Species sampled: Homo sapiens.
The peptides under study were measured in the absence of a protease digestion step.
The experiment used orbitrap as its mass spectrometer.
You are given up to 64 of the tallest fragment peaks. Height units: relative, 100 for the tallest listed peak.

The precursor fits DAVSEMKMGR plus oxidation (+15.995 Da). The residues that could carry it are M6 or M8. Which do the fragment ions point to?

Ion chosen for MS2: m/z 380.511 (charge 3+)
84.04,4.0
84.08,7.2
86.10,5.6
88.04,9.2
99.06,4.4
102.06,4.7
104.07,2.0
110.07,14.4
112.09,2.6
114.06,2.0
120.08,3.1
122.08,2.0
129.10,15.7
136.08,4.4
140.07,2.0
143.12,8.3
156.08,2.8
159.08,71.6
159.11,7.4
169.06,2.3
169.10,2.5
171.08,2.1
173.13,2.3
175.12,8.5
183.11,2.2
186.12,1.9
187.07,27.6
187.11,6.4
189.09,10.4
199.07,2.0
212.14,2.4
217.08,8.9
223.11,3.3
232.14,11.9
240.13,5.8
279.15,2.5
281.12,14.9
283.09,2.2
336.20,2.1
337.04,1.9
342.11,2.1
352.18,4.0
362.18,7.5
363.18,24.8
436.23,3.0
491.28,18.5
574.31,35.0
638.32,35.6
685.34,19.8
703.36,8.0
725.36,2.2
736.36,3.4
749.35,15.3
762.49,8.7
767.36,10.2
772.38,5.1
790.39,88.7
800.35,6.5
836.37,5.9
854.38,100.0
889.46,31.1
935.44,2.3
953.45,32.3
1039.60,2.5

The modified residue is M6: DAVSEM(ox)KMGR. y3 at 363.18 and y4 at 491.28 will fit M6 but will not fit M8.

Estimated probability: 0.99
Explained peaks: y7 at 854.38 | y7-CH4SO at 790.39 | a2 at 159.08 | y5 at 638.32 | y5-CH4SO at 574.31 | y8 at 953.45 | y8-CH4SO at 889.46 | b2 at 187.07 | y3 at 363.18 | y4 at 491.28 | y6-H2O at 749.35 | y2 at 232.14 | int(SE-CO) at 189.09 | y6 at 767.36 | a1 at 88.04 | int(SE) at 217.08 | y1 at 175.12 | y6-CH4SO at 703.36 | int(VS-CO) at 159.11 | K-NH3 immonium at 84.08 | int(VS) at 187.11 | y7-H2O at 836.37 | E immonium at 102.06 | E-H2O immonium at 84.04 | R-NH3 immonium at 112.09 | int(VS-H2O) at 169.10 | y8-H2O at 935.44 | b2-H2O at 169.06 | int(SE-H2O) at 199.07